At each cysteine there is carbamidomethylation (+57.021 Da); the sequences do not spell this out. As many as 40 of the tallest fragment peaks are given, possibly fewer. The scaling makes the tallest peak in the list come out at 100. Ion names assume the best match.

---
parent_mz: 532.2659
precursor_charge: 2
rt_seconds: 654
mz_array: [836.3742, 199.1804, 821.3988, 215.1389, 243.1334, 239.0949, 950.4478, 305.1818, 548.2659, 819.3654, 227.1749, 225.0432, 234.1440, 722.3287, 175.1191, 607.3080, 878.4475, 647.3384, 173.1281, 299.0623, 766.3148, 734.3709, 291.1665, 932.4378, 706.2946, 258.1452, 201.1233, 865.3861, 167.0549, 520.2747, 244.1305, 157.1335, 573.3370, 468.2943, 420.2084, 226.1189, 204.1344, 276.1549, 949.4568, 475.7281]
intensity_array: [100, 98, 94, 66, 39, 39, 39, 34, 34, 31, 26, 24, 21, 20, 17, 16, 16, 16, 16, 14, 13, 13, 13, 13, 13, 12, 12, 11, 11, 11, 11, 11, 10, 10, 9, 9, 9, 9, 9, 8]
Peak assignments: y2 +SK 234.14 | y3 +G 291.17 | y4 +E 420.21 | y6 +GA 548.27 | y7 +V 647.34 | y8 +S 734.37 | y9 +S 821.40 | y10 +E 950.45 | y10++ 475.73 | b2 +IE 243.13 | y10-H2O 932.44 | a2 215.14 | internal SVG-H2O 226.12 | internal SVG 244.13
First choice: IESSVGAEGSK (confidence 99%)
Mods: none
Precursor mass error: -1.9 ppm
Intensity explained: 40%
Observed mass: 1062.517 Da

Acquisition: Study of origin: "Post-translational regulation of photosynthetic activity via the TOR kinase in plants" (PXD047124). Derived from Nicotiana benthamiana. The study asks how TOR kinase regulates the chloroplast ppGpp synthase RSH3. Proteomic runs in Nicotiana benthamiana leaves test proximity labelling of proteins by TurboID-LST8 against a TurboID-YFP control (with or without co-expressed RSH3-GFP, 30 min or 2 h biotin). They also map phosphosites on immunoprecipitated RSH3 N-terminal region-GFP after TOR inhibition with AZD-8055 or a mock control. Sample conditions: material: leaf; treatment: biotin labelling; time: 30 min; extract: streptavidin enrichment of biotinylated proteins. Digestion of the proteins employed trypsin. The measurements used Q Exactive as the mass spectrometer and HCD for fragmentation.